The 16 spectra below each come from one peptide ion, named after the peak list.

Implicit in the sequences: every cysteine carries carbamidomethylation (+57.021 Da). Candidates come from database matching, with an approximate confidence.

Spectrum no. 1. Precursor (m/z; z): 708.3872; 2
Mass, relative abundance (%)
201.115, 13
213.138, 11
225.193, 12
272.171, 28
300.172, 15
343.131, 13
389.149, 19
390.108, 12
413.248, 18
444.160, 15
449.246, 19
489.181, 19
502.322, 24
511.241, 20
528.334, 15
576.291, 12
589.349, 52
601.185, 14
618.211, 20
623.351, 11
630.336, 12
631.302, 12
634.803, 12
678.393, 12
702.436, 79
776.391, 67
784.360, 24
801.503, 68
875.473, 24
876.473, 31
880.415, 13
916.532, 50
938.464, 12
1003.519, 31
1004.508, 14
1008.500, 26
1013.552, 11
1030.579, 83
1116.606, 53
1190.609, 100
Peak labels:
* 776.391 = y6
* 875.473 = y7 +V
* 1003.519 = y8 +Q
* 1116.606 = y9 +I
* 300.172 = b2 +WL
* 413.248 = b3 +I
* 630.336 = y5-NH3
* 623.351 = b5-NH3
* 272.171 = a2
Likeliest peptide: WLIQVEDLMLR, 90%
Mods: none | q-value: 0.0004 | Taxon: Mus musculus

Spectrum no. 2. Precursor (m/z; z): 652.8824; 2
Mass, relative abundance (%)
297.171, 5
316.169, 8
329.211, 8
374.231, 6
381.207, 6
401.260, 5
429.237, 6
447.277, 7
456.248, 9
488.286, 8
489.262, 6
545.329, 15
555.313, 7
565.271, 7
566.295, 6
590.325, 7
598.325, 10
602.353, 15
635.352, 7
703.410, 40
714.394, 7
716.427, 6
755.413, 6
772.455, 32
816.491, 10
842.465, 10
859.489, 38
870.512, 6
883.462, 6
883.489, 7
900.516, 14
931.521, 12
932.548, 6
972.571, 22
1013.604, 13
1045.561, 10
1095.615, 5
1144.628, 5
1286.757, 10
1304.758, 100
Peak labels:
* 489.262 = y4
* 602.353 = y5 +L
* 772.455 = y7 +GL
* 859.489 = y8 +S
* 972.571 = y9 +L
* 590.325 = b6
* 703.410 = b7 +L
* 816.491 = b8 +L
* 931.521 = b9 +D
* 1045.561 = b10 +N
* 842.465 = y8-NH3
* 316.169 = b3-NH3
* 1304.758 = parent
Likeliest peptide: KGFLSGLLDNIK, 99%
Mods: none | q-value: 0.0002 | Taxon: Mus musculus

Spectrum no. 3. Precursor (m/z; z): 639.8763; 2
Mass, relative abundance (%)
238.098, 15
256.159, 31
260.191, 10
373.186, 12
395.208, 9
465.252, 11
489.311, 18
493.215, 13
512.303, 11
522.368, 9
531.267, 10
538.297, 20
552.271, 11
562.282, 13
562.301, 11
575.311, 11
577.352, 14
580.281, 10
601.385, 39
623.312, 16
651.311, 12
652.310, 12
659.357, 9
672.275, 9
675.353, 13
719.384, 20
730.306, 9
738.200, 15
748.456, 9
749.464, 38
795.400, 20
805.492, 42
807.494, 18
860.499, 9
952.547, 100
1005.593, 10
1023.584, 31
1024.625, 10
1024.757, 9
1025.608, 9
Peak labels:
* 601.385 = y5
* 748.456 = y6 +F
* 805.492 = y7 +G
* 952.547 = y8 +F
* 1023.584 = y9 +A
* 512.303 = y9++
* 1005.593 = y9-H2O
* 465.252 = internal FGFL
Likeliest peptide: AALAFGFLDLLK, 90%
Mods: none | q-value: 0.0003 | Taxon: Mus musculus

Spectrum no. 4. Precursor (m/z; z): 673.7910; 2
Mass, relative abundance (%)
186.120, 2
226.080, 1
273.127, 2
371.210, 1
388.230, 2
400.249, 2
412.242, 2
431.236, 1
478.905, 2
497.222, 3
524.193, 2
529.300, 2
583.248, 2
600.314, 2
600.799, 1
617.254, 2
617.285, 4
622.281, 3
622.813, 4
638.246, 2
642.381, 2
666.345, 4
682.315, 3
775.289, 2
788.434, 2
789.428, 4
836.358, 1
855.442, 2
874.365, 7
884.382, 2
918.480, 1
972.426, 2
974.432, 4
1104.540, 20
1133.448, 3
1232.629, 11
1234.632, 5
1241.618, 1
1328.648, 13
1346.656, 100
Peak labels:
* 638.246 = y5
* 775.289 = y6 +H
* 874.365 = y7 +V
* 1133.448 = y9 +CV
* 186.120 = a2
Likeliest peptide: NVCVVHCMDGR, 90%
Mods: only the fixed ones | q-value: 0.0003 | Taxon: Mus musculus

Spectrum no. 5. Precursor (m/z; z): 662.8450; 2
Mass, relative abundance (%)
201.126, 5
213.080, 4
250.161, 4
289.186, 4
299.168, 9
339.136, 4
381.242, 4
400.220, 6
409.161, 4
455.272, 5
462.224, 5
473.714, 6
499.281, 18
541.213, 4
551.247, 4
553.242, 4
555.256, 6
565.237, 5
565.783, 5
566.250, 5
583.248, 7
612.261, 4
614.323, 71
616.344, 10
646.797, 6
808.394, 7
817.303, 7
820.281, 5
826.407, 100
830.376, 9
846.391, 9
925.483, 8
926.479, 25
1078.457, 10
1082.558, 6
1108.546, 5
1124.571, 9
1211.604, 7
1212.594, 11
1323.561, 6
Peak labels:
* 614.323 = y5
* 826.407 = y7 +PD
* 925.483 = y8 +V
* 1124.571 = y10 +AQ
* 1211.604 = y11 +S
* 201.126 = b2 +IS
* 400.220 = b4 +AQ
* 499.281 = b5 +V
* 808.394 = y7-H2O
* 583.248 = internal PDPSW
Likeliest peptide: ISAQVPDPSWPK, 90%
Mods: none | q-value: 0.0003 | Taxon: Mus musculus

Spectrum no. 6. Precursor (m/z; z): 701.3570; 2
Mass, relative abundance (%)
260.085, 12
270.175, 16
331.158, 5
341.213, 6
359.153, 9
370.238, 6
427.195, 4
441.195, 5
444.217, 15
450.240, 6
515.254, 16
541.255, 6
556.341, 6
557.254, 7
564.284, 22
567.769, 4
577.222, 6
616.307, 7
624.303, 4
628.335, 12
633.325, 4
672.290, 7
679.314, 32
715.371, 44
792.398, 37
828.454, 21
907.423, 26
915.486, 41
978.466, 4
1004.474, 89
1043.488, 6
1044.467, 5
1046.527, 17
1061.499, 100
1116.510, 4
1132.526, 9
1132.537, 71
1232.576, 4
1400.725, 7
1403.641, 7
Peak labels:
* 450.240 = y3 +FQR
* 564.284 = y4 +N
* 679.314 = y5 +D
* 792.398 = y6 +L
* 907.423 = y7 +D
* 1004.474 = y8 +P
* 1061.499 = y9 +G
* 1132.537 = y10 +A
* 616.307 = y11++ +V
* 341.213 = b4
* 1043.488 = y9-H2O
* 1044.467 = y9-NH3
* 441.195 = internal PDLD
Likeliest peptide: GLVAGPDLDNFQR, 99%
Mods: none | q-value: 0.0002 | Taxon: Mus musculus

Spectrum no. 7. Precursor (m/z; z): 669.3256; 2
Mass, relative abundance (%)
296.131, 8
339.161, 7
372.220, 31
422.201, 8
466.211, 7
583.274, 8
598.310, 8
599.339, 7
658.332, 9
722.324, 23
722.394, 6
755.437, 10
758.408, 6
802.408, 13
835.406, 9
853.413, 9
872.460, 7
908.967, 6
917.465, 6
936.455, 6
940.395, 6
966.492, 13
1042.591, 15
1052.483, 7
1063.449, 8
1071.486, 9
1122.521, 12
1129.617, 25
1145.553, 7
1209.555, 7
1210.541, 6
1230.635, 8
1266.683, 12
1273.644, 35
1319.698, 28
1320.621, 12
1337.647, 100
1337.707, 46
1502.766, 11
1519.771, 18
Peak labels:
* 422.201 = y3 +M[+15.9949]QK
* 722.324 = y5 +WN
* 835.406 = y6 +L
* 936.455 = y7 +T
* 1122.521 = y9 +AD
* 1209.555 = y10 +S
* 802.408 = b7
* 872.460 = y7-CH4SO
* 1145.553 = y10-CH4SO
* 598.310 = b6-H2O
* 1337.647 = parent
Likeliest peptide: KSADTLWNM[+15.9949]QK, 90%
Mods: oxidation on M9 | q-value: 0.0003 | Taxon: Mus musculus

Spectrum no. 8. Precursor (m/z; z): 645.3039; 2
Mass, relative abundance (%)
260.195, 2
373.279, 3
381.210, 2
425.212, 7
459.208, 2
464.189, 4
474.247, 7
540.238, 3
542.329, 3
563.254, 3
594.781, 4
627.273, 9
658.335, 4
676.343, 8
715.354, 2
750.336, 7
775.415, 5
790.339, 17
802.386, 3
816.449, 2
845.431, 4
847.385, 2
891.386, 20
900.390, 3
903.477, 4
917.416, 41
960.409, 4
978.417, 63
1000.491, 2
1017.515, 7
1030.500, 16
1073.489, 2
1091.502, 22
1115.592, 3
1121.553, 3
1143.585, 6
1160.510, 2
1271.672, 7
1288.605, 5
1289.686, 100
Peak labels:
* 425.212 = y3 +SYR
* 540.238 = y4 +D
* 627.273 = y5 +S
* 790.339 = y6 +Y
* 891.386 = y7 +T
* 978.417 = y8 +S
* 1091.502 = y9 +I
* 594.781 = y10++ +P
* 960.409 = y8-H2O
* 1073.489 = y9-H2O
* 381.210 = b4-H2O
* 847.385 = b8-H2O
Likeliest peptide: TPISTYSDSYR, 99%
Mods: none | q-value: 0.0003 | Taxon: Mus musculus

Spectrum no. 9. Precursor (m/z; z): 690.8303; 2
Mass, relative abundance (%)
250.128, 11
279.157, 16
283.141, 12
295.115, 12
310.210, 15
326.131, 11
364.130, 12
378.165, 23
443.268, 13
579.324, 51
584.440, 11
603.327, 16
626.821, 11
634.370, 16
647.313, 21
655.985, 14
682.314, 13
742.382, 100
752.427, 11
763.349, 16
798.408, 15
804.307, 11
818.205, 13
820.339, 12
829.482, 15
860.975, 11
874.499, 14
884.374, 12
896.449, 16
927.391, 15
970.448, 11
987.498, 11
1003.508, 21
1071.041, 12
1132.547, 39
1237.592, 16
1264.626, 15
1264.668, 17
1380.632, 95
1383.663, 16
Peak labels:
* 579.324 = y5
* 742.382 = y6 +Y
* 1003.508 = y8 +NF
* 1132.547 = y9 +E
* 378.165 = b3 +TFE
* 682.314 = parent-NH3++
Likeliest peptide: TFENFYFGSLR, 90%
Mods: none | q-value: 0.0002 | Taxon: Mus musculus

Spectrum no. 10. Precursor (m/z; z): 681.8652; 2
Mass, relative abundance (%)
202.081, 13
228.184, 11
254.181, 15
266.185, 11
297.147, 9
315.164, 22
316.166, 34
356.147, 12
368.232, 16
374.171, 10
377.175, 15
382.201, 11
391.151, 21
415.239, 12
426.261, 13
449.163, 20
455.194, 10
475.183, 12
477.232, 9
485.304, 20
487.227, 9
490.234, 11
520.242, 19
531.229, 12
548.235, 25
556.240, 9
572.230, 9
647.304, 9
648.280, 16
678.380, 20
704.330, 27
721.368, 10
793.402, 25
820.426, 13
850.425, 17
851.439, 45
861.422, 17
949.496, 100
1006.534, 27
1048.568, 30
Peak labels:
* 678.380 = y6
* 793.402 = y7 +D
* 850.425 = y8 +G
* 949.496 = y9 +V
* 1048.568 = y10 +V
* 202.081 = b3 +GGS
* 315.164 = b4 +L
* 449.163 = internal GDFE
Likeliest peptide: GGSLVVGDFEIAAK, 90%
Mods: none | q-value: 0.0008 | Taxon: Mus musculus

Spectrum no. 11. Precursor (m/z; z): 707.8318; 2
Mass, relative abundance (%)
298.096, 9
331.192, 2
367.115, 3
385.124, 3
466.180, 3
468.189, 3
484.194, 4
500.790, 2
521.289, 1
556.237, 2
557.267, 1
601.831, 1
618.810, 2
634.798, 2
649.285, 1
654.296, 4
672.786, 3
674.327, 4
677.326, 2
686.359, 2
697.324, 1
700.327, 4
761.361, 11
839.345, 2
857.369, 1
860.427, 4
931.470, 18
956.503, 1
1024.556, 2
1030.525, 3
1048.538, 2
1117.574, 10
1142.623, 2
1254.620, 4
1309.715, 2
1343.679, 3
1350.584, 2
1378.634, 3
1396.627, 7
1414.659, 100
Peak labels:
* 674.327 = y5
* 761.361 = y6 +S
* 860.427 = y7 +V
* 931.470 = y8 +A
* 1030.525 = y9 +V
* 1117.574 = y10 +S
* 1254.620 = y11 +H
* 298.096 = b2 +CH
* 385.124 = b3 +S
* 484.194 = b4 +V
* 654.296 = b6 +AV
* 618.810 = y11-H2O++
* 367.115 = b3-H2O
* 466.180 = b4-H2O
* 1414.659 = parent
Likeliest peptide: CHSVAVSPCIER, 99%
Mods: only the fixed ones | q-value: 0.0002 | Taxon: Mus musculus

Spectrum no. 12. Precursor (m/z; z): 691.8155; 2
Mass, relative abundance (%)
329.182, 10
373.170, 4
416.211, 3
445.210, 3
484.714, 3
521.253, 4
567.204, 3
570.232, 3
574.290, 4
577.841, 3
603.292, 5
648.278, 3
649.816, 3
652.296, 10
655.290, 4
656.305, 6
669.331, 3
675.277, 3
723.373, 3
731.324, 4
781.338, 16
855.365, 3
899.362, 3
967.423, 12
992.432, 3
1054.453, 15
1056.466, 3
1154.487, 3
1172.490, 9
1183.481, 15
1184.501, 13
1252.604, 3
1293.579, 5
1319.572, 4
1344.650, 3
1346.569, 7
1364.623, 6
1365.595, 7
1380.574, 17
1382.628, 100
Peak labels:
* 521.253 = y5
* 652.296 = y6 +M
* 781.338 = y7 +E
* 967.423 = y8 +W
* 1054.453 = y9 +S
* 1183.481 = y10 +E
* 656.305 = y11++ +K
* 329.182 = b3 +AKE
* 416.211 = b4 +S
* 731.324 = b6 +WE
* 1293.579 = y11-H2O
* 1382.628 = parent
Likeliest peptide: AKESWEMSSAEK, 99%
Mods: none | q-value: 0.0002 | Taxon: Mus musculus

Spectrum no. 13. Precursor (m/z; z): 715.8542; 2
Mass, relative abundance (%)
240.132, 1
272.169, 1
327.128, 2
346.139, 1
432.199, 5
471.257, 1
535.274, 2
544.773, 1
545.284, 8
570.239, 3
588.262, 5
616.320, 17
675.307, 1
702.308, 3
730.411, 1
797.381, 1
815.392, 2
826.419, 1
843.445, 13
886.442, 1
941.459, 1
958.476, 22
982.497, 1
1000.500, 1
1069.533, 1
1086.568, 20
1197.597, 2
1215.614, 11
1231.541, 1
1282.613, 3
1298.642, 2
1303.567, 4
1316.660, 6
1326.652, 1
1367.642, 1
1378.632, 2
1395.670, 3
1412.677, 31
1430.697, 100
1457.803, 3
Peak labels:
* 272.169 = y2 +PR
* 432.199 = y3 +C
* 545.284 = y4 +I
* 616.320 = y5 +A
* 843.445 = y7 +NL
* 958.476 = y8 +D
* 1086.568 = y9 +K
* 1215.614 = y10 +E
* 1316.660 = y11 +T
* 588.262 = b5
* 702.308 = b6 +N
* 815.392 = b7 +L
* 826.419 = y7-NH3
* 941.459 = y8-NH3
* 1069.533 = y9-NH3
* 535.274 = y9-NH3++
* 1197.597 = y10-H2O
* 1298.642 = y11-H2O
* 327.128 = b3-H2O
* 797.381 = b7-H2O
* 982.497 = b9-NH3
* 1430.697 = parent
* 471.257 = internal KDNL
Likeliest peptide: NTEKDNLAICPR, 99%
Mods: only the fixed ones | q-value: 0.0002 | Taxon: Mus musculus

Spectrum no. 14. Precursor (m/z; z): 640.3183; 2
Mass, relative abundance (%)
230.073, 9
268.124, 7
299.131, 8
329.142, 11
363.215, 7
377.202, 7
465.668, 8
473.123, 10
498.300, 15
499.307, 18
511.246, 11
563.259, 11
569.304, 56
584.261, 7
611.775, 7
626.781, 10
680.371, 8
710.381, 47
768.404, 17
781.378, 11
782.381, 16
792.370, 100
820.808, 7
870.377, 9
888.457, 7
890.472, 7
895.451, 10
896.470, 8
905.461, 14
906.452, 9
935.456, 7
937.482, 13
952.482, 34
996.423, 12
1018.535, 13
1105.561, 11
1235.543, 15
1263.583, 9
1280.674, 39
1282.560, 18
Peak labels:
* 377.202 = y3 +TEK
* 792.370 = y7
* 905.461 = y8 +I
* 1018.535 = y9 +L
* 1105.561 = y10 +S
Likeliest peptide: SSSLINATETEK, 90%
Mods: none | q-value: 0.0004 | Taxon: Mus musculus

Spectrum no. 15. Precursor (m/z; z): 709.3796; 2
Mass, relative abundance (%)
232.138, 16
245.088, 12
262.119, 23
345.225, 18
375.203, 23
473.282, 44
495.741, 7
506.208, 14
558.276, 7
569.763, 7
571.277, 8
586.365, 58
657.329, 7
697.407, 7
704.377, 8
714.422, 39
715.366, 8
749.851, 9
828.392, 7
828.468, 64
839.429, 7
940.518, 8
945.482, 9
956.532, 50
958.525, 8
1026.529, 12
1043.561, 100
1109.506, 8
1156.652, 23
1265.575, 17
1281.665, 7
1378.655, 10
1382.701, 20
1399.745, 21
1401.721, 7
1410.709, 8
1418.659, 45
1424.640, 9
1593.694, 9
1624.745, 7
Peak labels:
* 232.138 = y2 +GR
* 345.225 = y3 +I
* 473.282 = y4 +Q
* 586.365 = y5 +L
* 714.422 = y6 +Q
* 828.468 = y7 +N
* 956.532 = y8 +Q
* 1043.561 = y9 +S
* 1156.652 = y10 +L
* 262.119 = b2 +FN
* 375.203 = b3 +L
* 945.482 = b8
* 697.407 = y6-NH3
* 1026.529 = y9-NH3
* 245.088 = b2-NH3
Likeliest peptide: FNLSQNQLQIGR, 99%
Mods: none | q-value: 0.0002 | Taxon: Mus musculus

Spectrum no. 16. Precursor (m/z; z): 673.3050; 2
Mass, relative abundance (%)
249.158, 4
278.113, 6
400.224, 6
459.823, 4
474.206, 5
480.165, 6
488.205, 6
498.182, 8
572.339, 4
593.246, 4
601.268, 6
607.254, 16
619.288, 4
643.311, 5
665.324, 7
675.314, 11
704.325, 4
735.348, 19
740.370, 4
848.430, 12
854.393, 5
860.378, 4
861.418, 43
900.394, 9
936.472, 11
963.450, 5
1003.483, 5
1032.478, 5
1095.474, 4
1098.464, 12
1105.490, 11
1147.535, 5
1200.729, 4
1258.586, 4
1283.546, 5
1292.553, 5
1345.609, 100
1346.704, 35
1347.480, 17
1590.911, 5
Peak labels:
* 607.254 = y5
* 735.348 = y6 +K
* 848.430 = y7 +I
* 963.450 = y8 +D
* 1147.535 = y10 +PS
* 498.182 = b5
* 854.393 = b8 +IKD
* 1098.464 = b10 +ED
* 1032.478 = y9-H2O
* 278.113 = b3-H2O
* 480.165 = b5-H2O
* 593.246 = b6-H2O
* 1345.609 = parent
Likeliest peptide: [-17.0265]-QSPSDIKDEDTK, 99%
Mods: cyclisation to pyroglutamate on the N-terminus | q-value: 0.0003 | Taxon: Mus musculus

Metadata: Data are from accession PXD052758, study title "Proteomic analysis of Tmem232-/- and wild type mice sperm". The sample under study is from Mus musculus. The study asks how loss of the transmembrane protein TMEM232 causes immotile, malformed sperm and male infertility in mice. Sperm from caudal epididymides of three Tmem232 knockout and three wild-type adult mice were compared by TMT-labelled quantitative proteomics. Enzyme: trypsin. Run on timsTOF Pro. Fragment m/z values are singly charged equivalents where a charge could be assigned, and as recorded otherwise.